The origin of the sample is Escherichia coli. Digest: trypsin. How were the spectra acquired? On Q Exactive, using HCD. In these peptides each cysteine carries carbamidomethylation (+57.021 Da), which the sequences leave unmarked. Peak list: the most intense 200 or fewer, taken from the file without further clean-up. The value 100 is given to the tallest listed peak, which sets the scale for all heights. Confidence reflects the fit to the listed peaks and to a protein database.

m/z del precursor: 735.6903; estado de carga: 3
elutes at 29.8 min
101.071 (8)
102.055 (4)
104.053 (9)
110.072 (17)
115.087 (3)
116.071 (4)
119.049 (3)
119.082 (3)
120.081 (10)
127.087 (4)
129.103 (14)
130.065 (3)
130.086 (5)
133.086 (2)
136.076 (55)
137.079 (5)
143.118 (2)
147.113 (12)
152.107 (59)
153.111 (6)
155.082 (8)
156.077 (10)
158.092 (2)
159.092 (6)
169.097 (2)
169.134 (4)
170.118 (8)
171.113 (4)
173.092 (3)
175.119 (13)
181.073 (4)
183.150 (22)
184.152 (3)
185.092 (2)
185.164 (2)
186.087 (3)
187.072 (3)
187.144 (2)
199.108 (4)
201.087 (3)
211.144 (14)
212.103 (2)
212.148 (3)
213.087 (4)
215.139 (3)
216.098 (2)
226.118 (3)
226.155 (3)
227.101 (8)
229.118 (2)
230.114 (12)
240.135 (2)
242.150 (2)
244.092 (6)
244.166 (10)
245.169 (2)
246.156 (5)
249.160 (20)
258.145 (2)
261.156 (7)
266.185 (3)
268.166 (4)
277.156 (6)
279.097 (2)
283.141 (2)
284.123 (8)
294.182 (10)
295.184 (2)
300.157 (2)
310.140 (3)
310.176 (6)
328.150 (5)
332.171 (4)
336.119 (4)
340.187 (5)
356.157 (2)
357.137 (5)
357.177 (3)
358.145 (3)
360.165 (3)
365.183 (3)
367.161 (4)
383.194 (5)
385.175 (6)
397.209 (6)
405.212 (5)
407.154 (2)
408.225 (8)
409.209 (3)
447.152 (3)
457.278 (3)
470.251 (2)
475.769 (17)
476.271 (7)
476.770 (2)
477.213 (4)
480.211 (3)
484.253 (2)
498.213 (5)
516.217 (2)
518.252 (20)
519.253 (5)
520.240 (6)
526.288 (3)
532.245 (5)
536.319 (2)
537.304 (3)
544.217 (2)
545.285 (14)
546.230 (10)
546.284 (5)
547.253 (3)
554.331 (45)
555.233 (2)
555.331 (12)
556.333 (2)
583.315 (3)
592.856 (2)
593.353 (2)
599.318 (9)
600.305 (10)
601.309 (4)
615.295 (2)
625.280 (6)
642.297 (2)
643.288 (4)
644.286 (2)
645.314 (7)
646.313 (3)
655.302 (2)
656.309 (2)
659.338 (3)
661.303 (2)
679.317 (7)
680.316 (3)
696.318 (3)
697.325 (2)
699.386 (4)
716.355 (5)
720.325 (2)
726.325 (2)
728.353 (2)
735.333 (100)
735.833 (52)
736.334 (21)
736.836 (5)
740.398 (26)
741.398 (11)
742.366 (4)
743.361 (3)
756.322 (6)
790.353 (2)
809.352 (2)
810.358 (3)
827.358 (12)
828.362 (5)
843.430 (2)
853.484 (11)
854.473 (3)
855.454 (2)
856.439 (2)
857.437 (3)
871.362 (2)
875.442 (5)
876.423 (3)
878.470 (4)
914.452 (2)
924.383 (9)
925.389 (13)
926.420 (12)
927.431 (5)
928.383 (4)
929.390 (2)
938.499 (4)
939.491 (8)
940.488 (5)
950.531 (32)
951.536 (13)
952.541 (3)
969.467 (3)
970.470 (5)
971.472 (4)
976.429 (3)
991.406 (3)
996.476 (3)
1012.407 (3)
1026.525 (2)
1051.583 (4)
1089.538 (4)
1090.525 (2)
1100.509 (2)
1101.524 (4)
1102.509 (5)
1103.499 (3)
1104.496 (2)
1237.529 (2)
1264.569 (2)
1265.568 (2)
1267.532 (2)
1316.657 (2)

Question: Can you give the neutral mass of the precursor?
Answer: 2204.049 Da, i.e. (m/z − 1.00728) × 3.

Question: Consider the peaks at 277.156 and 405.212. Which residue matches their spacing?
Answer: A residue mass of 128.059, that of glutamine (Q), matches the observed gap of 128.056.

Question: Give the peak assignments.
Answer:
101.071 Imm-Q
102.055 Imm-E
104.053 Imm-M
129.103 y1-H2O
130.086 y1-NH3
136.076 Imm-Y
137.079 Imm-Y isotope
147.113 y1
249.160 a2
261.156 y2
268.166 internal PLG
277.156 b2
284.123 internal GPE
300.157 internal LGE
310.140 internal PET-H2O
328.150 internal PET
336.119 internal DYG
357.177 internal LQD
385.175 internal GPET
397.209 internal PLGE
405.212 b3
407.154 internal QDY
408.225 internal PK(cr)N
457.278 y3
475.769 y8++
476.271 y8++ isotope
476.770 y8++ 2nd isotope
520.240 b4
526.288 y9++
536.319 y4-H2O
537.304 y4-NH3
554.331 y4
555.331 y4 isotope
556.333 y4 2nd isotope
659.338 y12-NH3++
740.398 y6
741.398 y6 isotope
853.484 y7
871.362 b7
928.383 b8
929.390 b8 isotope
950.531 y8
951.536 y8 isotope
952.541 y8 2nd isotope
1051.583 y9
1237.529 b11-H2O

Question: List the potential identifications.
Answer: YLQDYGMGPETPLGEPK(cr)NK
Probability correct: 0.99

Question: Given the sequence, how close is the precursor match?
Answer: The expected m/z is 735.6893, making the error +1.4 ppm.

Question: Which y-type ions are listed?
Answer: y1, y2, y3, y4, y6, y7, y8 and y9.

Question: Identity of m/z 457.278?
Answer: The ion observed at m/z 457.278 is y3. It represents the last 3 residues (KNK), charge 1+.